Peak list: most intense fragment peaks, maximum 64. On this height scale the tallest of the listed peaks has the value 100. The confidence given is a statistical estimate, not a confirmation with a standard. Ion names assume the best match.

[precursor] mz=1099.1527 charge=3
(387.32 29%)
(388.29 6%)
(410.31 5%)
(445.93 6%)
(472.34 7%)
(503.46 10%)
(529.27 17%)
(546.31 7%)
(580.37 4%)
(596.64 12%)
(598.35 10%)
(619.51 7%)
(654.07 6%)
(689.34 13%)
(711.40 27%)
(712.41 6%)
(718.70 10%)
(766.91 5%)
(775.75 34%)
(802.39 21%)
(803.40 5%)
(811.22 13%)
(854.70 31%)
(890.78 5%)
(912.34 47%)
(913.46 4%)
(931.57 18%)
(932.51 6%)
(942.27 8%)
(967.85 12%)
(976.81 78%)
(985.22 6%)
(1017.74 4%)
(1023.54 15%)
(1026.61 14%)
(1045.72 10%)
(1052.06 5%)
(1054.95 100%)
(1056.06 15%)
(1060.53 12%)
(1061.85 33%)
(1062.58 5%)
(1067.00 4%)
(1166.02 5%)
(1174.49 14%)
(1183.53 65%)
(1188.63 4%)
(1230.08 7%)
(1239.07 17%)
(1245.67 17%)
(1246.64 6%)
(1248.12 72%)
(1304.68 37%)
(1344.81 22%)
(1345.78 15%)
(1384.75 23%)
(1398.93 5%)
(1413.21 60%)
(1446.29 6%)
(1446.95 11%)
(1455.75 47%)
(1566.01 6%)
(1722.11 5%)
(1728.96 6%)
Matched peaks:
y3 387.32
y4++ 410.31
y5 890.78
y5++ 445.93
y6++ 503.46
y8++ 596.64
y9++ 654.07
y10++ 718.70
y11++ 775.75
y12++ 811.22
y13++ 854.70
y14++ 912.34
y15++ 976.81
y17++ 1054.95
y19++ 1183.53
y23+++ 942.27
y24+++ 985.22
y25+++ 1023.54
y26+++ 1061.85
b4 472.34
b5 529.27
b6 689.34
b7 802.39
b8 931.57
b9 1060.53
b10 1188.63
b11 1245.67
b12 1344.81
y15-H2O++ 967.85
y17-H2O++ 1045.72
b23-H2O++ 1230.08
b24-H2O++ 1446.29
b23++ or y20-H2O++ 1239.07
y3 isotope 388.29
b7 isotope 803.40
b8 isotope 932.51
b11 isotope 1246.64
b12 isotope 1345.78
Candidate peptides:
1) (ac)-ADDQGC(cam)IEEQGVEDSANEDSVDAK(tmtpro)PDR: 99%
Modifications: acetylation on the N-terminus, carbamidomethylation on C6 and a TMTpro tag on K24
Mass error: -0.9 ppm
Taxon: Homo sapiens
Order taken from the database: S20-V21, P25-R27

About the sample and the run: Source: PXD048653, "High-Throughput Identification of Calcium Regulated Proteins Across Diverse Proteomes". Organism of origin: Homo sapiens. Cleaved with trypsin. MS2 spectra: CID, acquired on Orbitrap Eclipse. Fragment masses are of low resolution, good to about 0.5 m/z.